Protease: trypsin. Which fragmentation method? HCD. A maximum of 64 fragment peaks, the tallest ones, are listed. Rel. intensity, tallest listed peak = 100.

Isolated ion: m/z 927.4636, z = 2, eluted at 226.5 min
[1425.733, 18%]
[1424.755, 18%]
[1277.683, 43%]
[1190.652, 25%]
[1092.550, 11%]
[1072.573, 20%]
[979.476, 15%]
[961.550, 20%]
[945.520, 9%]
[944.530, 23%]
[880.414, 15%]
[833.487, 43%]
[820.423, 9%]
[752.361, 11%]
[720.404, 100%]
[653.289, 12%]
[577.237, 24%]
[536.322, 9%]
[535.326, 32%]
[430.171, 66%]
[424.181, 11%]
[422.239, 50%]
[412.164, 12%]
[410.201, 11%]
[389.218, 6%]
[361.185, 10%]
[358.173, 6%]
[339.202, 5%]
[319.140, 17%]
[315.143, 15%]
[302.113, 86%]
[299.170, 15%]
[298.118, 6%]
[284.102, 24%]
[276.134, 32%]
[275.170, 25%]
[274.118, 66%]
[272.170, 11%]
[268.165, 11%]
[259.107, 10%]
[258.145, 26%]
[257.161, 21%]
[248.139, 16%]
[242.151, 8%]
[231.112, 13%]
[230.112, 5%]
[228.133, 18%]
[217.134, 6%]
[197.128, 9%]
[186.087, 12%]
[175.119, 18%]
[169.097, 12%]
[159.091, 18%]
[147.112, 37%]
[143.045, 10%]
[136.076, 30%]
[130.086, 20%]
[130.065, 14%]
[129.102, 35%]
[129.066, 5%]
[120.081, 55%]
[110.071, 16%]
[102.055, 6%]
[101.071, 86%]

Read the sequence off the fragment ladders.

The precursor m/z of 927.4636 at charge 2+ translates to a neutral mass of 1852.913 Da.

y fragments, read from the C-terminus, starting with one water and one proton (19.018):
y1 147.112: +128.094 = K
y2 275.170: +128.058 = Q
y3 422.239: +147.069 = F
y4 535.326: +113.087 = L/I
y6 720.404: +185.078 = perhaps A + N, or G + Q (order unknown)
y7 833.487: +113.083 = L/I
y8 961.550: +128.063 = Q
y10 1190.652: +229.102 = perhaps Q + T (order unknown)
y11 1277.683: +87.031 = S
y12 1424.755: +147.072 = F
The whole peptide (MH+) lies 429.16 above the last y ion, matching unidentified residues

b series, read from the N-terminus, starting from a proton (1.007):
b2 302.113: +301.106 = perhaps D + W (order unknown)
b3 430.171: +128.058 = Q
b4 577.237: +147.066 = F

Result: <gap 301.106>QFS<gap 229.102>QL<gap 185.078>LFQK, incomplete where a mass is shown. Each L may be isoleucine.

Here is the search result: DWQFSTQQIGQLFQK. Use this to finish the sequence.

The gap of 301.106 is DW, calculated 301.106.
The gap of 229.102 is TQ, calculated 229.106.
The gap of 185.078 is GQ, calculated 185.080.
Whole peptide: calculated 1852.911 Da, measured 1852.913.

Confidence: confident
Peak annotations: y1+ 147.112; y2+ 275.170; y3+ 422.239; y4+ 535.326; y6+ 720.404; y7+ 833.487; y8+ 961.550; y10+ 1190.652; y11+ 1277.683; y12+ 1424.755; b2+ 302.113; b3+ 430.171; b4+ 577.237; y1-H2O+ 129.102; y1-NH3+ 130.086; y2-H2O+ 257.161; y2-NH3+ 258.145; y9-NH3+ 1072.573; b2-H2O+ 284.102; b3-H2O+ 412.164; a2+ 274.118; internal GQ 186.087; internal TQ 230.112; internal QI 242.151; internal QF-CO 248.139; internal QF 276.134; internal QIG 299.170; internal WQ 315.143; internal TQQ 358.173; internal QLF 389.218; imm Q 101.071; imm F 120.081; imm W 159.091